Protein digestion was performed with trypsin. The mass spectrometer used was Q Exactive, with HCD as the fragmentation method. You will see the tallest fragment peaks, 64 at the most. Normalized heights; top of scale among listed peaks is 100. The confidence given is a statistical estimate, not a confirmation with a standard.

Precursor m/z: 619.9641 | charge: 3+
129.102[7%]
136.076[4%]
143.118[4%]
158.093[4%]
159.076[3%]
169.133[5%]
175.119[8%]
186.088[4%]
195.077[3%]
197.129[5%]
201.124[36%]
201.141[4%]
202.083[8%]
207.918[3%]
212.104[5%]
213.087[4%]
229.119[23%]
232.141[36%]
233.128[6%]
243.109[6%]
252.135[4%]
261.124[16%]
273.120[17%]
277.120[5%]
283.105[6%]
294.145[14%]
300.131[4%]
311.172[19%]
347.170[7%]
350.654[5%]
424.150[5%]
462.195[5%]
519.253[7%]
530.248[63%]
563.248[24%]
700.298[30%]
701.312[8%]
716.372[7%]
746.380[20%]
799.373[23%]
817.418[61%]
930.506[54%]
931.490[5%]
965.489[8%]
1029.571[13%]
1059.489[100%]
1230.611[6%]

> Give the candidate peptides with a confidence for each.
VETGNQGIPYVHTDDGR, high, 99%

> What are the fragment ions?
136.076 -> Imm-Y; 158.093 -> y1-NH3; 159.076 -> int. TG; 175.119 -> y1; 186.088 -> int. QG; 201.124 -> a2; 229.119 -> b2; 232.141 -> y2; 233.128 -> int. PY-CO; 243.109 -> int. NQ; 261.124 -> int. PY; 273.120 -> y5-H2O++; 300.131 -> int. GNQ; 347.170 -> y3; 350.654 -> y6++; 462.195 -> y4; 530.248 -> y9++; 563.248 -> y5; 700.298 -> y6; 799.373 -> y7; 1059.489 -> y9

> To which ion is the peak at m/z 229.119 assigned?
The ion b2 accounts for m/z 229.119: the first 2 residues (VE), charge 1+.

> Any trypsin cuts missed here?
The peptide contains none.

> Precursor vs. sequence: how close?
Taking 619.9624 as the calculated m/z, the error equals +2.8 ppm.

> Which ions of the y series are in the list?
y1, y2, y3, y4, y5, y6, y7 and y9.